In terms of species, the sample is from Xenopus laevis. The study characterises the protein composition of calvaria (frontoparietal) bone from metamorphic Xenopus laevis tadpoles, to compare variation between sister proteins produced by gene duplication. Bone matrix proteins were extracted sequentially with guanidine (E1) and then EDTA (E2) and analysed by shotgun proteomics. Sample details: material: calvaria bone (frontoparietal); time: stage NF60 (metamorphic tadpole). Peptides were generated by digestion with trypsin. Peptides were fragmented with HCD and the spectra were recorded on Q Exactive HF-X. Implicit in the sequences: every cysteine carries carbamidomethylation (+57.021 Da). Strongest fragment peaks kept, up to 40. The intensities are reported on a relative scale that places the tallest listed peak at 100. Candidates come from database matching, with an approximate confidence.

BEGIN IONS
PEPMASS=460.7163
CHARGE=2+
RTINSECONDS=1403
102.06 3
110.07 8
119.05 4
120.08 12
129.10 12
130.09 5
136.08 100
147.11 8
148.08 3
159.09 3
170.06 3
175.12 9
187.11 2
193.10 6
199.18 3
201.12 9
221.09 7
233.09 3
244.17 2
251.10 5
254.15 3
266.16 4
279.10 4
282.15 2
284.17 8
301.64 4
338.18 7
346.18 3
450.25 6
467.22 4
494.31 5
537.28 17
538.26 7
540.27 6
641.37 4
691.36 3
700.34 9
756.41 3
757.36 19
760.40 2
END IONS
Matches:
1) YGYSGAFR: 0.99
Modifications: none; Molecular formula: C43H57N11O12; Theoretical neutral mass: 919.4188 Da; Precursor mass error: -0.8 ppm; Share of listed intensity explained: 59%; Backbone bonds with an ion: 5 of 7; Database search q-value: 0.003; Precursor neutral mass: 919.418 Da; Cleavage: one end was not made by the enzyme; Order not fixed by the main ion series: G5-F7
Assigned peaks: 175.12 -> y1; 450.25 -> y4; 537.28 -> y5; 700.34 -> y6; 757.36 -> y7; 221.09 -> b2; 193.10 -> a2; 233.09 -> internal YS-H2O; 251.10 -> internal YS; 120.08 -> immonium F; 136.08 -> immonium Y